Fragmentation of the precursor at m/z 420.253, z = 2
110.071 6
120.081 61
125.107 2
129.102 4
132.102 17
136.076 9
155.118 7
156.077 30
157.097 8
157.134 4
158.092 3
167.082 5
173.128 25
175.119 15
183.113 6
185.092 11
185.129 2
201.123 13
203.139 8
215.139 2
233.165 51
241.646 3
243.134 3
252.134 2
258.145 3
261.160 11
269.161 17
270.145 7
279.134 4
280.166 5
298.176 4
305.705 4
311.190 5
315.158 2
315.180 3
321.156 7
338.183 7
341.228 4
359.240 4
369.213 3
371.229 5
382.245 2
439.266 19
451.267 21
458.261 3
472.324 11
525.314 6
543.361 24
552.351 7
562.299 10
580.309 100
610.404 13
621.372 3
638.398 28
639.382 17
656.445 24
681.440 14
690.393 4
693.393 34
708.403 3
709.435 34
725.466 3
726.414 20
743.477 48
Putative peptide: LSSLGLLH
Confidence: secure, 99%
Mods: none
Formula: C38H66N10O11
Calculated mass: 838.4913 Da
Explained intensity: 23%
Protein: Protein FAM151A (FAM151A, Q8WW52)
Residues: 431-438
Organism: Homo sapiens
Measured neutral mass: 838.491 Da
Assigned peaks: 156.077 (y1) | 173.128 (a2) | 726.414 (y7) | 439.266 (y4) | 639.382 (y6) | 269.161 (y2) | 201.123 (b2) | 270.145 (b3-H2O) | 552.351 (y5) | 183.113 (b2-H2O) | 110.071 (Imm-H) | 371.229 (int. SLGL) | 311.190 (y6-H2O²⁺) | 458.261 (b5) | 708.403 (y7-H2O) | 258.145 (int. SLG) | 621.372 (y6-H2O) | 382.245 (y3)

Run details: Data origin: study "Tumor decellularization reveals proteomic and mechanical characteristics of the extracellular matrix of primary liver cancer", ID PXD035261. Organism(s): Homo sapiens. Peptides were produced with trypsin as the protease. Note that the data were acquired on Orbitrap Fusion Lumos with HCD fragmentation.